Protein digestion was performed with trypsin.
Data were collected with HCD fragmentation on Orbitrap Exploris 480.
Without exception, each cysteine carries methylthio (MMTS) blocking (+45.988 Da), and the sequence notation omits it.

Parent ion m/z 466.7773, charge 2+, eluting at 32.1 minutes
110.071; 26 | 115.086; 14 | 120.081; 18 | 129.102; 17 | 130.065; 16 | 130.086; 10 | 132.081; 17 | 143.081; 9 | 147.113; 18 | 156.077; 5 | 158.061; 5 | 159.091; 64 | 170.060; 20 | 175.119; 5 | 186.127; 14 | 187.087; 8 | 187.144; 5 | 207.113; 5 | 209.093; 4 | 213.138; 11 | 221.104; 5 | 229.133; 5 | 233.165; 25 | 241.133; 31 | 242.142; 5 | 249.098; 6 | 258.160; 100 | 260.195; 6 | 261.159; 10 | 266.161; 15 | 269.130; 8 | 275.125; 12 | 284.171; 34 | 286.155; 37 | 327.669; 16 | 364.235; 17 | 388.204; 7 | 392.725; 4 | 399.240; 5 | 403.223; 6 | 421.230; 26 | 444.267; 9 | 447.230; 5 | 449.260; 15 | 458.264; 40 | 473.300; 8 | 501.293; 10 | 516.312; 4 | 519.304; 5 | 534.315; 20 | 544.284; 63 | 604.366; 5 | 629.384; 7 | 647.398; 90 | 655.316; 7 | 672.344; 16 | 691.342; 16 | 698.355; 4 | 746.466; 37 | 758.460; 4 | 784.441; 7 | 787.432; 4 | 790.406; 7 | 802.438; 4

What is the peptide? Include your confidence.
* KNRLHHK 90%

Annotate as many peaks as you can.
147.113 y(1), 284.171 y(2), 421.230 y(3), 534.315 y(4), 129.102 y(1)-H2O, 130.086 y(1)-NH3, 266.161 y(2)-H2O, 403.223 y(3)-H2O, 787.432 y(6)-NH3, 458.264 precursor-NH3^2+, 110.071 H immonium

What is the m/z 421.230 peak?
m/z 421.230 is y(3): the last 3 residues (HHK), charge 1+.